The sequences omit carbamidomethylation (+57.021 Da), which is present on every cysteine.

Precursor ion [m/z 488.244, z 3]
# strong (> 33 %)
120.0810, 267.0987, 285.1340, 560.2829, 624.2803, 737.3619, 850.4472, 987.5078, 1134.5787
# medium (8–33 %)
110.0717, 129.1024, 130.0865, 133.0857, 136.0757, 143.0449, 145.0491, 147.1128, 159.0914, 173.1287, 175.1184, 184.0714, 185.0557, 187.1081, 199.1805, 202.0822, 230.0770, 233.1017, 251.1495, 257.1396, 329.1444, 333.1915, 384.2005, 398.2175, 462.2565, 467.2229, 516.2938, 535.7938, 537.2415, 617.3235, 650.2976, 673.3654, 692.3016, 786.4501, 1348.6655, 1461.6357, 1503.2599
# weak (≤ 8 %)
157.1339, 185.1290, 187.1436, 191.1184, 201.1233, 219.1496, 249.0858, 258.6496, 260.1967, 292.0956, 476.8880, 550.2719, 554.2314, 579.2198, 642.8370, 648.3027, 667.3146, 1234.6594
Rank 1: NDVFHLLSGM(ox)WK
Match probability: 0.99
Theoretical neutral mass: 1461.7075 Da | Intensity explained: 69%
Matched peaks:
| m/z | ion |
|---|---|
| 110.07 | immonium H |
| 120.08 | immonium F |
| 129.10 | y1-H2O |
| 130.09 | y1-NH3 |
| 147.11 | y1 |
| 159.09 | immonium W |
| 173.13 | int. LS-CO |
| 201.12 | int. LS |
| 202.08 | a2 |
| 230.08 | b2 |
| 251.15 | int. HL |
| 257.14 | int. FH-CO |
| 285.13 | int. FH |
| 292.10 | int. SGM(ox) |
| 329.14 | b3 |
| 333.19 | y2 |
| 384.20 | int. VFH |
| 398.22 | int. FHL |
| 537.24 | y4 |
| 560.28 | y5-CH4SO |
| 617.32 | y10++ |
| 624.28 | y5 |
| 650.30 | b11-NH3++ |
| 673.37 | y6-CH4SO |
| 737.36 | y6 |
| 786.45 | y7-CH4SO |
| 850.45 | y7 |
| 987.51 | y8 |
| 1134.58 | y9 |
| 1348.67 | y11 |

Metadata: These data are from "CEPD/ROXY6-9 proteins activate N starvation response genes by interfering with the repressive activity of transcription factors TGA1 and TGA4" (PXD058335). Taxonomy: Arabidopsis thaliana. Digest: trypsin. Analysis was carried out on Q Exactive HF. Charge deconvolution was applied to those fragments whose charge was readable.